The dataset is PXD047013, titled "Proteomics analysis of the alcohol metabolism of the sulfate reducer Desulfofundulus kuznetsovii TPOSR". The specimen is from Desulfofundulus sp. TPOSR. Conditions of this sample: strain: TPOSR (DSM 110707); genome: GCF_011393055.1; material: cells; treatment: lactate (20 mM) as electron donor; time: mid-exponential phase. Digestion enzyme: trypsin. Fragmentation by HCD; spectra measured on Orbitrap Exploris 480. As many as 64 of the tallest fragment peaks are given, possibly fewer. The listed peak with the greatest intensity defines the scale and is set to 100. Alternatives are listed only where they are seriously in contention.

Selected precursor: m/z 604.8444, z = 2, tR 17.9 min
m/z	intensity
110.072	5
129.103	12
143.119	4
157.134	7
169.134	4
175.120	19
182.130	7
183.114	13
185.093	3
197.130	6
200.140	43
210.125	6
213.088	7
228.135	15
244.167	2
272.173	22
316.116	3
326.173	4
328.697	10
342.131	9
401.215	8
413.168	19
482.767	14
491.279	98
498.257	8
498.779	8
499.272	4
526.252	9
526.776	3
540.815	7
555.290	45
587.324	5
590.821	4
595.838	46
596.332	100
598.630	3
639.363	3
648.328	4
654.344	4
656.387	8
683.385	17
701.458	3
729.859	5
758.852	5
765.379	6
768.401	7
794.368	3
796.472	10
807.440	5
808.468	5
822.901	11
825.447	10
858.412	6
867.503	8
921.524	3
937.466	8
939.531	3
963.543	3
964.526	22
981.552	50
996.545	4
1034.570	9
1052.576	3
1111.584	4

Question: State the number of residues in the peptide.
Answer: 10 residues long.

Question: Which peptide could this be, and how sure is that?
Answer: QVPVEVRPER - secure

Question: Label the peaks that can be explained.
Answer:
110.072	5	unassigned
129.103	12	unassigned
143.119	4	unassigned
157.134	7	unassigned
169.134	4	int VP-CO
175.120	19	y1
182.130	7	unassigned
183.114	13	unassigned
185.093	3	unassigned
197.130	6	int VP
200.140	43	a2
210.125	6	b2-H2O
213.088	7	unassigned
228.135	15	b2
244.167	2	unassigned
272.173	22	unassigned
316.116	3	unassigned
326.173	4	int PVE
328.697	10	y5^2
342.131	9	unassigned
401.215	8	y3
413.168	19	unassigned
482.767	14	y8-NH3^2
491.279	98	y8^2
498.257	8	unassigned
498.779	8	unassigned
499.272	4	unassigned
526.252	9	unassigned
526.776	3	unassigned
540.815	7	y9^2
555.290	45	unassigned
587.324	5	unassigned
590.821	4	unassigned
595.838	46	precursor-H2O^2
596.332	100	precursor-NH3^2
598.630	3	unassigned
639.363	3	y5-NH3
648.328	4	unassigned
654.344	4	unassigned
656.387	8	y5
683.385	17	unassigned
701.458	3	unassigned
729.859	5	unassigned
758.852	5	unassigned
765.379	6	unassigned
768.401	7	y6-NH3
794.368	3	unassigned
796.472	10	unassigned
807.440	5	unassigned
808.468	5	b7
822.901	11	unassigned
825.447	10	unassigned
858.412	6	unassigned
867.503	8	unassigned
921.524	3	unassigned
937.466	8	unassigned
939.531	3	unassigned
963.543	3	y8-H2O
964.526	22	y8-NH3
981.552	50	y8
996.545	4	unassigned
1034.570	9	b9
1052.576	3	unassigned
1111.584	4	unassigned

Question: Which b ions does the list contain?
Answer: b2, b7 and b9.

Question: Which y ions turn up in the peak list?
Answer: y1, y3, y5, y8 and y9.

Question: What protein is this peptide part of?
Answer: Small ribosomal subunit protein uS7 (rpsG, A0A6N7ILQ7, Desulfofundulus thermobenzoicus), residues 86 to 95; number of other genes with the same peptide: 1.